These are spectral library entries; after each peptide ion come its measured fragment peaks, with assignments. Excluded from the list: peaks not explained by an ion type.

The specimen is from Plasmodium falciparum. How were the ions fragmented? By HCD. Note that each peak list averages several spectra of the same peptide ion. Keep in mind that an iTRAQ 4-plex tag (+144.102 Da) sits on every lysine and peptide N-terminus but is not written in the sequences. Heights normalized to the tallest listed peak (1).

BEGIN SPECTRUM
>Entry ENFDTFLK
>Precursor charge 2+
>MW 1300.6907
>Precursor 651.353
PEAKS
102.0555:0.10 = immonium E
145.1086:0.46 = cleaved tag
246.1582:0.13 = a(1)
274.1538:0.18 = b(1)
291.2166:1.00 = y(1)
388.1972:0.10 = b(2)
404.3017:0.30 = y(2)
507.2721:0.09 = a(3)
535.2676:0.07 = b(3)
551.3727:0.11 = y(3)
642.3540:0.05 = precursor-H2O²⁺
642.8484:0.07 = precursor-NH3²⁺
733.3316:0.05 = b(5)-H2O
751.3411:0.06 = b(5)
767.4503:0.08 = y(5)
914.5207:0.04 = y(6)
1028.5613:0.08 = y(7)
END SPECTRUM
How sure: 99%